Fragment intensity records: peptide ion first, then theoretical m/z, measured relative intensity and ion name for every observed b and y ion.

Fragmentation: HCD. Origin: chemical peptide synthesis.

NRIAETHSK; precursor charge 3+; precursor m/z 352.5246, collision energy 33
147.113(0.210) y1,
186.106(0.180) y3 2+,
234.145(0.350) y2,
236.629(0.160) y4 2+,
271.151(1.000) b2,
371.204(0.270) y3,
384.235(0.440) b3,
455.272(0.470) b4,
472.251(0.180) y4,
584.315(0.320) b5,
601.294(0.100) y5,
672.331(0.070) y6,
685.363(0.100) b6

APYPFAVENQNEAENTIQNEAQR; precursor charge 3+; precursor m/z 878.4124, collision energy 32
169.097(0.320) b2,
175.119(0.300) y1,
332.160(0.130) b3,
374.215(0.380) y3,
503.257(0.080) y4,
576.282(0.140) b5,
617.300(0.680) y5,
647.319(0.170) b6,
745.359(1.000) y6,
746.387(0.780) b7,
858.443(0.740) y7,
875.430(0.150) b8,
959.490(0.410) y8,
1073.533(0.380) y9,
1117.531(0.150) b10,
1202.576(0.350) y10,
1231.574(0.130) b11,
1273.613(0.140) y11,
1360.617(0.120) b12

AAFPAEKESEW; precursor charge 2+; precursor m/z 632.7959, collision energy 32
143.081(0.140) b2,
205.097(0.310) y1,
290.150(0.090) b3,
421.172(0.010) y3,
488.225(1.000) y8 2+,
561.759(0.180) y9 2+,
587.282(0.010) b6,
678.309(0.150) y5,
807.352(0.170) y6,
844.420(0.030) b8,
878.389(0.360) y7,
931.452(0.030) b9,
975.442(0.900) y8,
1060.495(0.060) b10,
1122.510(0.050) y9

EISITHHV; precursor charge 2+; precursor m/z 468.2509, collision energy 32
118.086(0.040) y1,
243.134(0.150) b2,
247.130(0.050) y4 2+,
255.145(0.940) y2,
303.672(0.060) y5 2+,
330.166(0.030) b3,
347.188(0.200) y6 2+,
392.204(0.330) y3,
403.730(0.040) y7 2+,
409.711(0.030) b7 2+,
493.252(0.710) y4,
606.336(0.180) y5,
693.368(1.000) y6,
806.452(0.020) y7,
818.416(0.010) b7

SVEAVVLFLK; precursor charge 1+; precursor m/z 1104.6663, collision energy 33
147.113(0.100) y1,
187.108(0.120) b2,
260.197(0.140) y2,
316.150(0.220) b3,
387.187(0.890) b4,
407.265(0.410) y3,
486.256(1.000) b5,
520.349(0.530) y4,
585.324(0.810) b6,
619.418(0.430) y5,
698.408(0.400) b7,
718.486(0.090) y6,
789.523(0.100) y7,
845.477(0.170) b8,
918.566(0.050) y8,
958.561(0.040) b9

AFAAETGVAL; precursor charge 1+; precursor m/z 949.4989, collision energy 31
203.139(0.140) y2,
219.113(0.450) b2,
290.150(1.000) b3,
361.187(0.230) b4,
490.230(0.270) b5,
648.299(0.580) b7,
747.367(0.230) b8

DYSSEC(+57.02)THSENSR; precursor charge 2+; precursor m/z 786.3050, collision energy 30
175.119(0.110) y1,
262.151(0.160) y2,
279.098(0.300) b2,
366.130(0.170) b3,
376.194(0.160) y3,
495.707(0.180) y8 2+,
505.237(0.150) y4,
560.228(0.140) y9 2+,
582.204(0.040) b5,
592.269(0.500) y5,
603.744(0.420) y10 2+,
647.260(1.000) y11 2+,
728.792(0.530) y12 2+,
729.327(0.600) y6,
830.375(0.420) y7,
980.341(0.110) b8,
990.406(0.460) y8,
1067.373(0.040) b9,
1119.448(0.200) y9,
1196.416(0.040) b10,
1206.480(0.320) y10,
1293.512(0.270) y11

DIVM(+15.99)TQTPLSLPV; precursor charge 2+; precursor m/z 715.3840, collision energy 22
215.139(1.000) y2,
229.118(0.020) b2,
328.187(0.010) b3,
328.223(0.040) y3,
475.222(0.030) b4,
576.270(0.010) b5,
625.392(0.070) y6,
704.328(0.040) b6,
726.440(0.040) y7,
805.376(0.110) b7,
1015.513(0.040) b9,
1102.545(0.040) b10,
1215.629(0.160) b11

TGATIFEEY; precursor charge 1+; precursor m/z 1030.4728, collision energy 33
159.076(0.214) b2,
182.081(0.262) y1,
230.114(0.571) b3,
311.124(0.167) y2,
331.161(1.000) b4,
440.166(0.048) y3,
444.245(0.310) b5,
587.235(0.095) y4,
591.314(0.119) b6,
720.356(0.071) b7,
849.399(0.048) b8

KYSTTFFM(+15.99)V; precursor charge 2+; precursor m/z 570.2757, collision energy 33
118.086(0.170) y1,
265.122(0.650) y2,
292.166(0.090) b2,
379.198(0.060) b3,
412.190(0.130) y3,
438.219(0.020) b7 2+,
480.245(0.060) b4,
559.258(0.020) y4,
581.293(0.170) b5,
728.361(1.000) b6,
875.430(0.810) b7,
1022.465(0.060) b8

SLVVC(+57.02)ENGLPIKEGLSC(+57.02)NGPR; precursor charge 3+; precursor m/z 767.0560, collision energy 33
175.119(0.040) y1,
201.123(0.960) b2,
272.172(0.020) y2,
300.192(0.400) b3,
329.193(0.060) y3,
399.260(0.020) b4,
443.236(0.040) y4,
559.275(0.200) y10 2+,
603.267(0.070) y5,
615.817(0.040) y11 2+,
664.343(0.380) y12 2+,
690.299(0.180) y6,
720.885(0.020) y13 2+,
749.396(0.070) y14 2+,
803.383(0.070) y7,
806.417(0.150) y15 2+,
860.404(0.380) y8,
870.939(0.090) y16 2+,
950.954(0.290) y17 2+,
989.447(0.360) y9,
1000.488(0.300) y18 2+,
1050.022(0.100) y19 2+,
1117.542(0.270) y10,
1230.626(0.060) y11,
1327.679(1.000) y12,
1440.763(0.030) y13,
1497.784(0.030) y14,
1611.827(0.030) y15,
1740.870(0.020) y16

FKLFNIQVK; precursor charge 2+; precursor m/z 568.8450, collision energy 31
147.113(0.100) y1,
246.181(0.060) y2,
276.171(0.310) b2,
374.240(0.060) y3,
389.255(0.140) b3,
487.324(0.070) y4,
495.311(0.280) y8 2+,
601.367(0.150) y5,
650.366(0.030) b5,
748.435(0.500) y6,
861.519(1.000) y7

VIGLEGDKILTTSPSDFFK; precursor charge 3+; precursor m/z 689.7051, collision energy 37
147.113(0.320) y1,
213.160(0.630) b2,
270.181(0.590) b3,
294.181(0.420) y2,
370.684(0.140) y6 2+,
383.265(0.040) b4,
441.250(0.450) y3,
512.308(0.030) b5,
556.277(0.190) y4,
643.309(0.160) y5,
684.356(0.060) b7,
692.380(0.030) y12 2+,
740.361(1.000) y6,
778.404(0.030) y14 2+,
812.451(0.080) b8,
827.393(0.380) y7,
842.925(0.020) y15 2+,
925.535(0.110) b9,
927.978(0.130) y17 2+,
928.441(0.410) y8,
984.520(0.020) y18 2+,
1029.489(0.450) y9,
1038.619(0.020) b10,
1142.573(0.460) y10,
1255.657(0.160) y11,
1383.752(0.030) y12,
1555.800(0.020) y14